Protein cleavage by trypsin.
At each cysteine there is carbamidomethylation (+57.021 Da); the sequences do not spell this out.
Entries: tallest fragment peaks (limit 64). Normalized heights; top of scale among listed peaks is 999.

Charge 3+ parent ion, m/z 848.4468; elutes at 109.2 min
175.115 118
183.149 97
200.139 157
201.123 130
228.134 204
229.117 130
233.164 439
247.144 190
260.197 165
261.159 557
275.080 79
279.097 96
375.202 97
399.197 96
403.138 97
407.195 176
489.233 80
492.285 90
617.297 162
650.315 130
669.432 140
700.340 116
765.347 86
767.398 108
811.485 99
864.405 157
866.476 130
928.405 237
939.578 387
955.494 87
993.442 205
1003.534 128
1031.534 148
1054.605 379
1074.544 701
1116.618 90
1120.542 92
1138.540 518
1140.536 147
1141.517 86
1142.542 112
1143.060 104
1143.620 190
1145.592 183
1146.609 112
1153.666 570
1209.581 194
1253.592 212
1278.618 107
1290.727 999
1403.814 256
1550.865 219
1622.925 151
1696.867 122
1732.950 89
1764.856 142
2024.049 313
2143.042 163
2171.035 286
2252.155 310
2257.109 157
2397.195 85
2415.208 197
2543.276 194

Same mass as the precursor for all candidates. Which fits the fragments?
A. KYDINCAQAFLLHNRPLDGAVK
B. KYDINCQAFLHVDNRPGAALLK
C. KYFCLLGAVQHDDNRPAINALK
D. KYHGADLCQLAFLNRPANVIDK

Option B. Ion types: b and y; matched: 8 for A, 18 for B, 4 for C and 3 for D.

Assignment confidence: 99%
Fragment ions:
200.139 → int IN-CO
201.123 → int DI-CO
228.134 → int IN
229.117 → int DI
233.164 → int FL-CO
260.197 → y2
261.159 → int FL
275.080 → int NC
279.097 → int YD
403.138 → int NCQ
407.195 → b3
617.297 → b5-NH3
669.432 → y7
866.476 → y16-H2O 2+
939.578 → y9
955.494 → y17 2+
993.442 → b8
1003.534 → y18-H2O 2+
1054.605 → y10
1140.536 → b9
1153.666 → y11
1253.592 → b10
1290.727 → y12
1403.814 → y13
1550.865 → y14
1732.950 → y16-NH3
2024.049 → y18
2143.042 → a19
2171.035 → b19
2252.155 → y20
2397.195 → b21
2415.208 → y21